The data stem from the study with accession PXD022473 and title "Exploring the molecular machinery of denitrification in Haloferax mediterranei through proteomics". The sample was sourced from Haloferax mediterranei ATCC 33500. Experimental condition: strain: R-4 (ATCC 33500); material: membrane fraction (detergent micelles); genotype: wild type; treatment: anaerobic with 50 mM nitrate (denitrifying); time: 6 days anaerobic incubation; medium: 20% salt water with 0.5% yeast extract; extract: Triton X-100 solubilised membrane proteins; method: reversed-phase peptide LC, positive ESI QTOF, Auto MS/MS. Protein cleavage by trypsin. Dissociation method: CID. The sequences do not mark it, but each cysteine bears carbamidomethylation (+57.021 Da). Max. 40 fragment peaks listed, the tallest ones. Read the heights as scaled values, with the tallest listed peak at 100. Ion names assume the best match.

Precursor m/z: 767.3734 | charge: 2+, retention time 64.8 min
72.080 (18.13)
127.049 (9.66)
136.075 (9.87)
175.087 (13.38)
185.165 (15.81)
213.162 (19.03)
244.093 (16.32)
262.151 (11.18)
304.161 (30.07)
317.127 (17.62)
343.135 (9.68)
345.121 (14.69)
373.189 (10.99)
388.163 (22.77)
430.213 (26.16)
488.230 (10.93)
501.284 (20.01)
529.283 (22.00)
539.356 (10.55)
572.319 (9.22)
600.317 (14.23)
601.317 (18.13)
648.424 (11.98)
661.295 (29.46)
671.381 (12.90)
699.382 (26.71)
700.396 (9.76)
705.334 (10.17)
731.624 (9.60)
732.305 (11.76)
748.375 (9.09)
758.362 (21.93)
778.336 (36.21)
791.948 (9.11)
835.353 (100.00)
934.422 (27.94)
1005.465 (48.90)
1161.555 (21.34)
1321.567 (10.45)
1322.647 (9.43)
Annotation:
m/z 304.16: y2 +ER
m/z 778.34: y6
m/z 835.35: y7 +G
m/z 934.42: y8 +V
m/z 1005.47: y9 +A
m/z 1161.56: y11 +GV
m/z 1321.57: y12 +C
m/z 661.30: y12(2+)
m/z 213.16: b2 +LV
m/z 373.19: b3 +C
m/z 430.21: b4 +G
m/z 529.28: b5 +V
m/z 600.32: b6 +A
m/z 699.38: b7 +V
m/z 185.17: a2
m/z 501.28: a5
m/z 572.32: a6
m/z 758.36: precursor-H2O(2+)
m/z 317.13: int(VCG)
m/z 388.16: int(CGVA)
m/z 72.08: immonium V
Peptide call: LVCGVAVGPFDDER
Assignment confidence: very strong
Runners-up: none found
PTMs: only the fixed ones
Mass error: +1.9 ppm
Matched intensity: 72%
Cleavages seen: 8 of 13
Source protein: Inosine-5'-monophosphate dehydrogenase (guaB, I3R435)
Position in protein: 232-245
Observed mass: 1532.732 Da